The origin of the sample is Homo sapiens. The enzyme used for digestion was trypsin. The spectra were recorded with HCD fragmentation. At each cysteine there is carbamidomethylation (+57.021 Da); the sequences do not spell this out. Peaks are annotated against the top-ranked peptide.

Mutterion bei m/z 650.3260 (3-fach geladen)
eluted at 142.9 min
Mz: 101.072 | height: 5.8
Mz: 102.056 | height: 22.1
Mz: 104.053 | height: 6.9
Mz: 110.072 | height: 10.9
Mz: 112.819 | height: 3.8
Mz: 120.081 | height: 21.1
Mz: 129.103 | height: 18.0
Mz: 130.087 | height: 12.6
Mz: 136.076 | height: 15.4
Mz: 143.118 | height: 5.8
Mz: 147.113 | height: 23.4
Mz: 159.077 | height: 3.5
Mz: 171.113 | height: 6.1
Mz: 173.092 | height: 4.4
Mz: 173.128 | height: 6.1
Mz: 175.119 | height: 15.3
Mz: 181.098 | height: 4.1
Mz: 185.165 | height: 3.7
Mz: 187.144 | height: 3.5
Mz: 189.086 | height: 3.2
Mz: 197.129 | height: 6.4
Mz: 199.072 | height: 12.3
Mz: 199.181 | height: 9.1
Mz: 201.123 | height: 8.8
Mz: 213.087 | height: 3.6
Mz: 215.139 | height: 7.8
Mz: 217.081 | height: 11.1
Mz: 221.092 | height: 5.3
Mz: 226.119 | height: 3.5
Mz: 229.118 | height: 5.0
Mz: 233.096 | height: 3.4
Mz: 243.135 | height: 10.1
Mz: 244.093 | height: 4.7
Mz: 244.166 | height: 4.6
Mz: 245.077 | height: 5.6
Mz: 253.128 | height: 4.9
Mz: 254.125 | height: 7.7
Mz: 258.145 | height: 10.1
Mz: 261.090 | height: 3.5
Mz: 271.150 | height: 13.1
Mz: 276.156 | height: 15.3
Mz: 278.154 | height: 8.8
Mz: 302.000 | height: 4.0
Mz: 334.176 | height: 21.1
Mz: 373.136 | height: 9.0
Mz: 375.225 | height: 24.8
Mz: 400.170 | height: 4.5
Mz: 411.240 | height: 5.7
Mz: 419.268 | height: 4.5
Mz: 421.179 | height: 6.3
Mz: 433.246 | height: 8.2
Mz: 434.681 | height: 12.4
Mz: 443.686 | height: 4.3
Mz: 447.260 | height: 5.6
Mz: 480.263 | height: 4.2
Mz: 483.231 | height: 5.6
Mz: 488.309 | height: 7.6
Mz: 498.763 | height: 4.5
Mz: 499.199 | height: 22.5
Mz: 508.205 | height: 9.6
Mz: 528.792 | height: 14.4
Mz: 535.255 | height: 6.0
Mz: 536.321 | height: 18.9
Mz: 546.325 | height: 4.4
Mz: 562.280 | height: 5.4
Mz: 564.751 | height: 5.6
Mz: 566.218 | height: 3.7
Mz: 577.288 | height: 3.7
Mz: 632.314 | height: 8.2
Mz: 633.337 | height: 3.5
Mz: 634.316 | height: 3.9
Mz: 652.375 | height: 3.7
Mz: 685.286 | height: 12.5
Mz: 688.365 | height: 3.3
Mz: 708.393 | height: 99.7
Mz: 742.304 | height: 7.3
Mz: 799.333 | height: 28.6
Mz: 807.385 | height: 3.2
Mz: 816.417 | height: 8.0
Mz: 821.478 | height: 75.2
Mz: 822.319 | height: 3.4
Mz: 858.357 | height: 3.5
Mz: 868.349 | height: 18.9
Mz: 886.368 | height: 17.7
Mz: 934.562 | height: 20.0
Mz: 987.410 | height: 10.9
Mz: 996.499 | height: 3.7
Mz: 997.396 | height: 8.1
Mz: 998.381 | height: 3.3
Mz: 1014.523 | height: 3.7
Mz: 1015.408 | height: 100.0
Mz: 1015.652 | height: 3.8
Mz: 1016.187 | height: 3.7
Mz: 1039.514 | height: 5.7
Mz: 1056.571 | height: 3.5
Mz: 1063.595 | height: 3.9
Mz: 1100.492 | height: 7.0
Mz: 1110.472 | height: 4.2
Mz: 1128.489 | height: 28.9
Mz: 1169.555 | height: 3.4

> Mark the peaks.
147.11 y1, 276.16 y2, 375.23 y3, 488.31 y4, 708.39 y6, 821.48 y7, 411.24 y7²⁺, 934.56 y8, 1063.60 y9, 271.15 b2, 483.23 b4, 685.29 b6, 742.30 b7, 799.33 b8, 400.17 b8²⁺, 886.37 b9, 443.69 b9²⁺, 1015.41 b10, 508.21 b10²⁺, 1128.49 b11, 564.75 b11²⁺, 129.10 y1-H2O, 130.09 y1-NH3, 258.15 y2-H2O, 254.13 b2-NH3, 868.35 b9-H2O, 434.68 b9-H2O²⁺, 997.40 b10-H2O, 998.38 b10-NH3, 499.20 b10-H2O²⁺, 1110.47 b11-H2O, 987.41 a10, 1100.49 a11, 143.12 internal IG-CO, 171.11 internal IG, 189.09 internal SE-CO, 199.07 internal SE-H2O, 201.12 internal VE-CO, 213.09 internal PD, 215.14 internal EI-CO, 217.08 internal SE, 221.09 internal GY, 229.12 internal VE, 243.14 internal EI, 334.18 internal IGY, 433.25 internal GYIV, 447.26 internal IIGY, 102.06 E immonium, 136.08 Y immonium

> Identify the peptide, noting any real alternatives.
NRPDSDGGSEIIGYIVEK (prob. 99%)

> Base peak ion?
The identity of the m/z 1015.408 peak is b10: the first 10 residues (NRPDSDGGSE), charge 1+.

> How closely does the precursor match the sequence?
A theoretical m/z of 650.3252 puts the error at +1.2 ppm.

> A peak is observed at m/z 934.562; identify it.
At m/z 934.562 the ion is y8, which denotes the last 8 residues (IIGYIVEK), charge 1+.